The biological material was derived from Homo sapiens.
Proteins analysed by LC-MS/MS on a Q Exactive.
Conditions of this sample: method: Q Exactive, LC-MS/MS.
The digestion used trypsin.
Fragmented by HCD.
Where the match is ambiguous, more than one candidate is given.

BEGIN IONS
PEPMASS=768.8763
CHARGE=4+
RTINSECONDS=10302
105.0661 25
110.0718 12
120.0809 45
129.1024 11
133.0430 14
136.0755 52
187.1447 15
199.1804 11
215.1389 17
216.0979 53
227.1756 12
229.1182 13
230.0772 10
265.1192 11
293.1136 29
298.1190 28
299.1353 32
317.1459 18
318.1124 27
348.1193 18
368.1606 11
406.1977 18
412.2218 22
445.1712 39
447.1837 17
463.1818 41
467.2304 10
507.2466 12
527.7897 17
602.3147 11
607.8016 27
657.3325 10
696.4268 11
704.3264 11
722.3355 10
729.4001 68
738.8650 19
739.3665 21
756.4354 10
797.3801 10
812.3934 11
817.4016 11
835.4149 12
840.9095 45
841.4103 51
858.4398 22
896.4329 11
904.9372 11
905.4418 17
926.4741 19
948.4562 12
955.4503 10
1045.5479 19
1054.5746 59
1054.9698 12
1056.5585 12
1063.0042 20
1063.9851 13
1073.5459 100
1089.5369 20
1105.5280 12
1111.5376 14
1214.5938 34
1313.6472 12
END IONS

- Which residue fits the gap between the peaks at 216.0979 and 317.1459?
  The spacing of 101.0480 matches threonine (T), whose residue mass is 101.0477.

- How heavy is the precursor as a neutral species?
  M = (m/z − 1.00728) × 4 = 3071.476 Da.

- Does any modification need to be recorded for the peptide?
  Yes, the peptide has carbamidomethylation on C17.

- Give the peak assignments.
  120.0809: immonium F
129.1024: y1-H2O
133.0430: immonium C(cam)
136.0755: immonium Y
187.1447: int(TI-CO)
199.1804: int(II-CO)
215.1389: int(TI)
216.0979: b2
227.1756: int(II)
229.1182: int(ID)
230.0772: int(DN)
265.1192: int(YE-CO)
293.1136: int(YE)
299.1353: b3-H2O
317.1459: b3
368.1606: int(GFY)
406.1977: int(IYE)
412.2218: b4-H2O
467.2304: int(GFYV)
507.2466: int(TIYE)
527.7897: y9++
607.8016: y10++
657.3325: y11++
704.3264: b6-H2O
722.3355: b6
729.4001: y6
738.8650: y12++
739.3665: y12++ 13C
812.3934: y13++
817.4016: b7-H2O
835.4149: b7
840.9095: y14++
841.4103: y7-NH3
858.4398: y7
896.4329: y15-NH3++
904.9372: y15++
905.4418: y15++ 13C
948.4562: y16++
1054.5746: y9
1063.0042: y18++
1214.5938: y10
1313.6472: y11

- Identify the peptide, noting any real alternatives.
  SQTIYEIIDNSQGFYVC[Carbamidomethyl]PVEPQNRSK
Confidence: very high
Lower-ranked matches: -

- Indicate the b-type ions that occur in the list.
  b2, b3, b6 and b7.

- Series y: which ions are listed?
  y6, y7, y9, y10, y11, y12, y13, y14, y15, y16 and y18.

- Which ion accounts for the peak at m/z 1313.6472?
  Ion: y11. m/z: 1313.6472. Corresponds to the last 11 residues (VCPVEPQNRSK), charge 1+.